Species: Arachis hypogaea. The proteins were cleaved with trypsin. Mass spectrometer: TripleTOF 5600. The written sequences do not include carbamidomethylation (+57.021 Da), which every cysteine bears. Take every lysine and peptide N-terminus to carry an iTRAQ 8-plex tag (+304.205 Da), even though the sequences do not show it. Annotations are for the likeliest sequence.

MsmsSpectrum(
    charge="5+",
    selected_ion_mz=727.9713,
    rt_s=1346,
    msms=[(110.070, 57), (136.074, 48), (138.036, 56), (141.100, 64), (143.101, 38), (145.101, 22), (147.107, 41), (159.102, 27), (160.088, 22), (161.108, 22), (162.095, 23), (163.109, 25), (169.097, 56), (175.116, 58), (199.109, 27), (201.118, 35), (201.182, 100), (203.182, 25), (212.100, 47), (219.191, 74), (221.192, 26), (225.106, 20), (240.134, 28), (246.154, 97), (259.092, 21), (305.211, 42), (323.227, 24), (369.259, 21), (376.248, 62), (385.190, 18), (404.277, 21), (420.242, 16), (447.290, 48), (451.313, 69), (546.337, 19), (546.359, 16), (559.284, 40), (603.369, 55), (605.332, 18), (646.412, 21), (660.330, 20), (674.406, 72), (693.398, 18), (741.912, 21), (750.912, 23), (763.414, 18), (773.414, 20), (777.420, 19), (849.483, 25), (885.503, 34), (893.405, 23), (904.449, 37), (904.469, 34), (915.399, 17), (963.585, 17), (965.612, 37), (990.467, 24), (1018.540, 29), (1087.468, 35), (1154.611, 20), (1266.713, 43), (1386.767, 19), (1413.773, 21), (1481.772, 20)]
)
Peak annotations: y1 +R at 175.12, y2 +A at 246.15, y5 +PTD at 559.28, y6 +T at 660.33, y7 +L at 773.41, y8 +M at 904.45, y10 +HL at 1154.61, b1^2 +K at 369.26, b3 +LD at 965.61, b6 +EN[+0.9840]G at 1266.71, b7 +F at 1413.77, b8^2 +S at 750.91, b8-H2O^2 at 741.91, b9-H2O^2 at 777.42, int AAP at 240.13, imm(H) at 110.07, tag ion at 305.21
Sequences that fit:
1. KLDEN[+0.9840]GFSAAPAAPTDGDNHLMLTPTDAR picked at isotope +1: 75%
2. KLDEN[+0.9840]GFSAAPAAPTDGDN[+0.9840]HLMLTPTDAR: 10%
Deamidation and a 13C precursor both add about 1 Da.
Protein: RRM domain-containing protein (Ahy_A03g014797, A0A445DYM4); Residues: 10-38; Protein's organism: Arachis hypogaea; Precursor neutral mass: 3634.820 Da (M+1 peak)